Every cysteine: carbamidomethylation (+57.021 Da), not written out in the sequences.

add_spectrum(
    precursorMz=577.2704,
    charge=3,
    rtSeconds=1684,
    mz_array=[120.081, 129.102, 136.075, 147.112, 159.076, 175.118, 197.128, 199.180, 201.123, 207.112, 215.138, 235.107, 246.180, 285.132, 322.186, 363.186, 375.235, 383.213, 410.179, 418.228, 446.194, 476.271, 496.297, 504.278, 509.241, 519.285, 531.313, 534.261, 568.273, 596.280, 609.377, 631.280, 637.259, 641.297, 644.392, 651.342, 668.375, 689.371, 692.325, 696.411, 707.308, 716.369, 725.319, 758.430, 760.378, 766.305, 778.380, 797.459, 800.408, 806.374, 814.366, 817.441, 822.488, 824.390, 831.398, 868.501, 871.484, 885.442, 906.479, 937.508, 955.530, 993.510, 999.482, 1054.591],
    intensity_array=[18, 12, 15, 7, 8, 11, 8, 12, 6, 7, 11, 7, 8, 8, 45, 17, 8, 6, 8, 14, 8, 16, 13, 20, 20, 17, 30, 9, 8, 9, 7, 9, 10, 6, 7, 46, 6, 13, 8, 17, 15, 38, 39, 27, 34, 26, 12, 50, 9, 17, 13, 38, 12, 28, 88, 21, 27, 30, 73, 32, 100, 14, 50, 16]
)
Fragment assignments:
y1	147.11
y3	363.19
y4	476.27
y6	689.37
y8	817.44
b6	637.26
b7	766.31
y1-H2O	129.10
y8-NH3	800.41
Imm-F	120.08
Imm-Y	136.08
Shortlist: {"APM[Oxidation]GTYEFGANVISEK": 0.90}
PTMs: oxidation on M3 | Molecular formula: C76H116N18O26S | Theoretical neutral mass: 1728.8029 Da | Share of listed intensity explained: 14% | Backbone bonds with an ion: 7 of 15 | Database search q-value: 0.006 | Source protein: Mitochondrial import receptor subunit TOM40 (PPAR00522_LOCUS12529, A0A7S0V429) | Residues the ladder does not order: A1-Y6, G9-A10, N11-V12, S14-E15

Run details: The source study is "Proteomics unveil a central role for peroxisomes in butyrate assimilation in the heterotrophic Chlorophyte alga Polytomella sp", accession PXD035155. Sample: Polytomella sp. SAG 198.80. Recorded for this sample: strain: SAG 198.80; material: cells; medium: HBP medium with butyrate (1 gC/L); time: exponential growth phase. Digestion protease: trypsin. Instrument | Q Exactive HF.